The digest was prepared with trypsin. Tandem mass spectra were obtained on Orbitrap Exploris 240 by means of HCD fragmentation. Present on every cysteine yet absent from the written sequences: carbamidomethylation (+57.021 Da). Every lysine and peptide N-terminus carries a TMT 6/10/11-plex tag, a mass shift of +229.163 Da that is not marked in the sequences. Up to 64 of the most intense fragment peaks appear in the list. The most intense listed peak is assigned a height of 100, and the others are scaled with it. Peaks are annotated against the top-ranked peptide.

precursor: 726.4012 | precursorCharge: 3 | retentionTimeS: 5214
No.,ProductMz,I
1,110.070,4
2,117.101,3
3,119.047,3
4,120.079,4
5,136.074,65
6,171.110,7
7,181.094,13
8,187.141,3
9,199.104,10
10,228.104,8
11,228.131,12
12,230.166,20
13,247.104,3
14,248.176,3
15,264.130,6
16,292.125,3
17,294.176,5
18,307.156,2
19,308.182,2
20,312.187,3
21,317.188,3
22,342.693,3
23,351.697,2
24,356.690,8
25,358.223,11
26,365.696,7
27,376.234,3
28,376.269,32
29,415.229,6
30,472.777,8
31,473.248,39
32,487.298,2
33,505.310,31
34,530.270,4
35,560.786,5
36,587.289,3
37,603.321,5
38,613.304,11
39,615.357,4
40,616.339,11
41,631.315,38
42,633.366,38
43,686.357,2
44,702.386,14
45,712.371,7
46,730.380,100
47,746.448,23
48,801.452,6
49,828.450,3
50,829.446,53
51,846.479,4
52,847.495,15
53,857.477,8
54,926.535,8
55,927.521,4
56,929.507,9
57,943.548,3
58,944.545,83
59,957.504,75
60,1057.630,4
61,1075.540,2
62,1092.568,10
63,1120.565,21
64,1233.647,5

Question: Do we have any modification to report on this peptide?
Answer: Yes, it is modified: deamidation on N2.

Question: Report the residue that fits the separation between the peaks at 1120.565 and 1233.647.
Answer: For a gap of 113.082, the match is leucine or isoleucine (L/I), with residue mass 113.084.

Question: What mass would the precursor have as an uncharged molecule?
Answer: 2176.182 Da; that is (m/z − 1.00728) times 3.

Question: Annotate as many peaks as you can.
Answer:
mz,ion
136.07,Y immonium
171.11,internal-PT-CO
181.09,internal-PT-H2O
199.10,internal-PT
228.13,internal-VQ
230.17,tag ion
264.13,internal-QY-CO
292.13,internal-QY
294.18,internal-LPT-H2O
308.18,y3-H2O^2
312.19,internal-LPT
317.19,y3^2
358.22,b1
376.27,y1
472.78,y6^2
473.25,b2
487.30,y2-H2O
505.31,y2
530.27,b3
603.32,a4
613.30,b4-H2O
615.36,y3-H2O
616.34,y3-NH3
631.32,b4
633.37,y3
702.39,a5
712.37,b5-H2O
730.38,b5
746.45,y4
801.45,a6
829.45,b6
847.50,y5
926.54,y6-H2O
927.52,y6-NH3
929.51,a7
944.55,y6
957.50,b7
1057.63,y7
1092.57,a8
1120.57,b8
1233.65,b9

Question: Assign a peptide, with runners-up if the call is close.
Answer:
#1 QN(deam)GTVVQYLPTLQEK - 99%

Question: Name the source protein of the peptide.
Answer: Nuclear pore complex protein Nup214 (Nup214, Q80U93), residues 212 to 226.

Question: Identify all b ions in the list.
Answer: b1, b2, b3, b4, b5, b6, b7, b8 and b9.